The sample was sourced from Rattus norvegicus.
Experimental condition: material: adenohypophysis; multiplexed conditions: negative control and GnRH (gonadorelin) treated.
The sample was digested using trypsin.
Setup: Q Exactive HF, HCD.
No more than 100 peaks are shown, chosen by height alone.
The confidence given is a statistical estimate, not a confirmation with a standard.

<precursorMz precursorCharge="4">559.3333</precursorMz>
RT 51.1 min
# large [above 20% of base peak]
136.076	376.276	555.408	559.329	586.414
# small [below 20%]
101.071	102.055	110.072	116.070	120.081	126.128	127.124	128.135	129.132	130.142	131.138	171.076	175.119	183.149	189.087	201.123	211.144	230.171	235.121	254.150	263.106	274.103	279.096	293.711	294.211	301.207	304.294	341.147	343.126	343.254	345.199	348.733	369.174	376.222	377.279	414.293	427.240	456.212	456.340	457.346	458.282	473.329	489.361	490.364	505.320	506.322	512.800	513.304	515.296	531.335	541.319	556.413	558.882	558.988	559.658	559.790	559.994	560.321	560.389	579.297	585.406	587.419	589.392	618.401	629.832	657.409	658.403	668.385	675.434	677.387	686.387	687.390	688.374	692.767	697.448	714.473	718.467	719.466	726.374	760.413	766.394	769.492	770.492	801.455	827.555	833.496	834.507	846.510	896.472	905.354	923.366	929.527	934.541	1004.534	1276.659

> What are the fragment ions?
376.276 y1 +K[TMT6plex], 489.361 y2 +L, 586.414 y3 +P, 293.711 y3 2+, 714.473 y4 +Q, 827.555 y5 +L, 343.254 b1 +[TMT6plex]-L, 456.340 b2 +L, 555.408 b3 +V, 718.467 b4 +Y, 833.496 b5 +D, 934.541 b6 +T, 697.448 y4-NH3, 1276.659 b10-H2O, 559.329 precursor 4+, 171.076 internal TS-H2O, 183.149 internal PL-CO, 189.087 internal TS, 211.144 internal PL, 274.103 internal DGT, 279.096 internal YD, 376.222 internal LVY, 101.071 Imm-Q, 136.076 Imm-Y, 230.171 whole tag, 126.128 tag reporter, 127.124 tag reporter, 128.135 tag reporter, 129.132 tag reporter, 130.142 tag reporter, 131.138 tag reporter, 294.211 y3 2+ M+1, 377.279 y1 M+1, 457.346 b2 M+1, 490.364 y2 M+1, 556.413 b3 M+1, 587.419 y3 M+1, 719.466 b4 M+1, 834.507 b5 M+1

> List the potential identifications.
[TMT6plex]-LLVYDTSDGTLLQPLK[TMT6plex], near certain, 99%

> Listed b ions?
b1, b2, b3, b4, b5 and b6.

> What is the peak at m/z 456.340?
m/z 456.340 corresponds to b2, i.e. the first 2 residues (LL), charge 1+.

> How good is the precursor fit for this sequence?
Computed m/z 559.3317, giving +2.9 ppm error.